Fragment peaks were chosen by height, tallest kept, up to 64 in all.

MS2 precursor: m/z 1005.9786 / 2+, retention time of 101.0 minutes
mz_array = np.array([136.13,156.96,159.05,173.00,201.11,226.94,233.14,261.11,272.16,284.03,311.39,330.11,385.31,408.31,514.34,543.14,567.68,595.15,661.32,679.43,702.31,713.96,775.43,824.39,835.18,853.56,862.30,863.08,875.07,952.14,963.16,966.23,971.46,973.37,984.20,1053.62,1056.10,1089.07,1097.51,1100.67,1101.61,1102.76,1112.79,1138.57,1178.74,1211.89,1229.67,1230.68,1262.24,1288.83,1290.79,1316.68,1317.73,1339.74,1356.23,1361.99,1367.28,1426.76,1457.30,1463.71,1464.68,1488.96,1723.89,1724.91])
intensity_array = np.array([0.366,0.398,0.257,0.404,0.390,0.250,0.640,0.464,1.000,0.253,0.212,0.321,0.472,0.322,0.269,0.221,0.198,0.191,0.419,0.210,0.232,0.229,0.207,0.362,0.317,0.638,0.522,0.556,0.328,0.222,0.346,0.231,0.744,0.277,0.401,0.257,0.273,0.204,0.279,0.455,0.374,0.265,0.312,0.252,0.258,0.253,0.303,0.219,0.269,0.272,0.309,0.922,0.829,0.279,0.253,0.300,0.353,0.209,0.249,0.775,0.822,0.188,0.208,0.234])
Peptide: SLSPYFSEEFYFEIPR
Posterior probability: 0.99
Alternative assignments: none
Mods: none; Mass error: +0.8 ppm; Matched intensity: 44%; Bonds covered: 12 of 15; Protein match: Ras GTPase-activating protein 2 (Rasa2, P58069); Species: Mus musculus
Fragment ions:
136.13: immonium Y
173.00: a2
201.11: b2
272.16: y2
385.31: y3
514.34: y4
661.32: y5
824.39: y6
862.30: y13++
971.46: y7
1100.67: y8
1101.61: y8 isotope
1229.67: y9
1230.68: y9 isotope
1316.68: y10
1317.73: y10 isotope
1463.71: y11
1464.68: y11 isotope
1723.89: y13
1724.91: y13 isotope

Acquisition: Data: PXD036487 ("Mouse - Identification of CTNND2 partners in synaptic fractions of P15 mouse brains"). The sample was obtained from Mus musculus. Recorded for this sample: strain: Swiss; material: brain synaptic membrane fraction; time: postnatal day 15. Digestion was done with trypsin. How were the spectra acquired? On Orbitrap Fusion, using HCD. Fragment masses are of low resolution, good to about 0.5 m/z.